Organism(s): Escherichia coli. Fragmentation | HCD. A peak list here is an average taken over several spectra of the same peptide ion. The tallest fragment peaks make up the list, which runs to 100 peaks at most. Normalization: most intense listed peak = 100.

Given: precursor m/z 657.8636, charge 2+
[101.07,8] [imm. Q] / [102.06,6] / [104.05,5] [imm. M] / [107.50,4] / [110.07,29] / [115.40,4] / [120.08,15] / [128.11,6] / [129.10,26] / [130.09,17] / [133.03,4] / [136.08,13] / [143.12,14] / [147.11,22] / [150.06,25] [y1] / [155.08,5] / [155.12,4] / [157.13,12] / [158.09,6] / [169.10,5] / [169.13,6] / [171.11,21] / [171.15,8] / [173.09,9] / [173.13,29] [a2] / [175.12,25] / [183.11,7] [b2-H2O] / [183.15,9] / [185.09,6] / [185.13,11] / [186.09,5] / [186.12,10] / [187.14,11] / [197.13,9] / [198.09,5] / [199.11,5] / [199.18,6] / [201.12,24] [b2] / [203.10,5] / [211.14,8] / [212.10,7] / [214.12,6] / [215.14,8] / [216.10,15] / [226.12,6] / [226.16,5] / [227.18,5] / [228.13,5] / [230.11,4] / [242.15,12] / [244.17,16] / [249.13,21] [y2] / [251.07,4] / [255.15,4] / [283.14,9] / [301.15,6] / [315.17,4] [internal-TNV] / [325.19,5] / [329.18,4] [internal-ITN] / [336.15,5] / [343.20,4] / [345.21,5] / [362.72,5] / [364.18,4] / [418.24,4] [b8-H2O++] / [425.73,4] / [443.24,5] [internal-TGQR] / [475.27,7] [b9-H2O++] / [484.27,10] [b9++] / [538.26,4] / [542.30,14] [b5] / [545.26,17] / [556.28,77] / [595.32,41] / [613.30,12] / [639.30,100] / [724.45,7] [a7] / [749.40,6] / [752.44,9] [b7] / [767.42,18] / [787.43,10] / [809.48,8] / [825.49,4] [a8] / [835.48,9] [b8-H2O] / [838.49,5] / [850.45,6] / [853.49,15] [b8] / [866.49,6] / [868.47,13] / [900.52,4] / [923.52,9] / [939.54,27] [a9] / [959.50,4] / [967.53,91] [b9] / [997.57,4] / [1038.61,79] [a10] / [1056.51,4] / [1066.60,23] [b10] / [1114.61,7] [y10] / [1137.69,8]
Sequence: VTGQRPITNVVM [0.99]
Modifications: none
Chemical formula: C56H99N17O17S
Intensity explained: 34%
Backbone bonds with an ion: 7 of 11
Source protein: Dual-specificity RNA methyltransferase RlmN (rlmN, P36979)
Position in protein: 164-175
Residues the ladder does not order: V1-T2, G3-R5, P6-I7